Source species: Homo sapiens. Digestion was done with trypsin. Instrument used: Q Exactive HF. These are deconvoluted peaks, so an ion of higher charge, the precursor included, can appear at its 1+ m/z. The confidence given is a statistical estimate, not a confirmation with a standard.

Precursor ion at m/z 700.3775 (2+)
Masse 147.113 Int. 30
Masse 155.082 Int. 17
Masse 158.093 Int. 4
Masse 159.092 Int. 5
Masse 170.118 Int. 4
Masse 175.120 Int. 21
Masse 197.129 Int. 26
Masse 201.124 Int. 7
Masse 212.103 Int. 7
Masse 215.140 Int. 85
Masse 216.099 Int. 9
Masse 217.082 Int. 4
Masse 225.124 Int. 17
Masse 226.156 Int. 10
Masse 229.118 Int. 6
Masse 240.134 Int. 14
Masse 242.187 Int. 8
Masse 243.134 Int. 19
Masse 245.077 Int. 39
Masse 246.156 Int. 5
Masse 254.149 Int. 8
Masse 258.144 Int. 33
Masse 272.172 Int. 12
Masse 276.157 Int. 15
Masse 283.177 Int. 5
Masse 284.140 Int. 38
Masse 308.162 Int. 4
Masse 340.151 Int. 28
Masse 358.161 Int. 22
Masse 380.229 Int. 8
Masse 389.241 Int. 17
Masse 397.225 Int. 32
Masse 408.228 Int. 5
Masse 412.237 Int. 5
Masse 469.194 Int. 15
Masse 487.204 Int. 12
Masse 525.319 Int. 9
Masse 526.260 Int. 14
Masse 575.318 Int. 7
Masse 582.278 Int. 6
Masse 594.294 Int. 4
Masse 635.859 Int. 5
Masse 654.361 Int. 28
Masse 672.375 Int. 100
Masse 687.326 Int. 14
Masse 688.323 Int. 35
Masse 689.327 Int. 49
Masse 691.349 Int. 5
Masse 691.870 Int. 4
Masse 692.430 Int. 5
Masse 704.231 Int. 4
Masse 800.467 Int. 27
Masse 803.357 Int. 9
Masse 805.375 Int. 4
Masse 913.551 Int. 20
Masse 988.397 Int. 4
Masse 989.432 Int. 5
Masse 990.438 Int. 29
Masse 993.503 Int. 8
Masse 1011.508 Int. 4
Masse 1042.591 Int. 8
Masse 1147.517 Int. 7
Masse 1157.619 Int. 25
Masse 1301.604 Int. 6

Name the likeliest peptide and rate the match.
{"ELDELKPWIEK": "near certain, 99%"}

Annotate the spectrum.
147.113 y1; 159.092 imm W; 201.124 int LD-CO; 215.140 a2; 217.082 int DE-CO; 225.124 b2-H2O; 226.156 int KP; 229.118 int LD; 242.187 int LK; 243.134 b2; 245.077 int DE; 258.144 y2-H2O; 276.157 y2; 284.140 int PW; 340.151 b3-H2O; 358.161 b3; 389.241 y3; 397.225 int PWI; 412.237 int KPW; 469.194 b4-H2O; 487.204 b4; 525.319 int LKPW; 575.318 y4; 582.278 b5-H2O; 635.859 y10^2+; 654.361 y5-H2O; 672.375 y5; 691.870 p-NH3^2+; 800.467 y6; 913.551 y7; 993.503 b8-H2O; 1011.508 b8; 1042.591 y8; 1157.619 y9

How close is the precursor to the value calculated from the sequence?
The m/z calculates to 700.3770, so the error is +0.7 ppm.

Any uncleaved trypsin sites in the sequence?
No missed cleavages.